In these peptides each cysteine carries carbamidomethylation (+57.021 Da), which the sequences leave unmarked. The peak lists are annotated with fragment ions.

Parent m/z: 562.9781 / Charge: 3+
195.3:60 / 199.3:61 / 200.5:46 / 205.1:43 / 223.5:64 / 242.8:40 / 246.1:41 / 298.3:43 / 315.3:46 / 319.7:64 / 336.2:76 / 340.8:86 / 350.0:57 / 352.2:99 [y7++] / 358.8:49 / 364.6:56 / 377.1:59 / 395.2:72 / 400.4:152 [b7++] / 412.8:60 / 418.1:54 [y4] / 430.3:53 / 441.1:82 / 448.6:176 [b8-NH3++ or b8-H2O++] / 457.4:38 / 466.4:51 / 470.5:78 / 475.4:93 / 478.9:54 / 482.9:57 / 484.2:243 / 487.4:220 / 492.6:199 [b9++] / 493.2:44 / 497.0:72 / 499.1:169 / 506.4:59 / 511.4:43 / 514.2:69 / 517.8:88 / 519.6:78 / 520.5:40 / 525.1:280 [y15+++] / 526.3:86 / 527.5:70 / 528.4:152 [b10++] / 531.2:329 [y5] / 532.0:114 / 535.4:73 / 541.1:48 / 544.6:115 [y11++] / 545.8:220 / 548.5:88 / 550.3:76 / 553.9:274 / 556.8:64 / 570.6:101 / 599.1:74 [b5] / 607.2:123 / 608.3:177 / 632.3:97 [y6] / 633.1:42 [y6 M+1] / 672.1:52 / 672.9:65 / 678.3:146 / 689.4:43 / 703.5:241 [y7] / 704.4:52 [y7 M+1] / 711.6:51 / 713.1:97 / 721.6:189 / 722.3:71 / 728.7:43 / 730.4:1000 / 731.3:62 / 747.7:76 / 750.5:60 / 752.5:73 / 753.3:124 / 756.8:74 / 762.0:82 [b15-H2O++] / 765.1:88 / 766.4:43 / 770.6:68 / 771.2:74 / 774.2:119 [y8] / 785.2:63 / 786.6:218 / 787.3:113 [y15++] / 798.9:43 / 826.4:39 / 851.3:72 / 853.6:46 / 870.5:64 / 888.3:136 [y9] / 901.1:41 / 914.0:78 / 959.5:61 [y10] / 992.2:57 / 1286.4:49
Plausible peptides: {"NRKAEEANAATISALK": "almost certain"}
Mods: none
Bonds covered: 9 of 15
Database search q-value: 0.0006
Observed mass: 1685.912 Da
Order not shown by the fragments: R2-E5, S13-K16

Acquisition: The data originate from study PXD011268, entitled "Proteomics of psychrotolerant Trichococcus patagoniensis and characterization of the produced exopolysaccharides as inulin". This one is from Trichococcus patagoniensis. Experimental condition: strain: DSM 18806T; material: cells; treatment: growth at 30 °C; extract: French press lysate, in-gel tryptic digest; fraction: gel slice d. The sample was digested using trypsin. The mass spectrometer used was LTQ Orbitrap, with CID as the fragmentation method. Fragment m/z values are accurate only to about 0.5.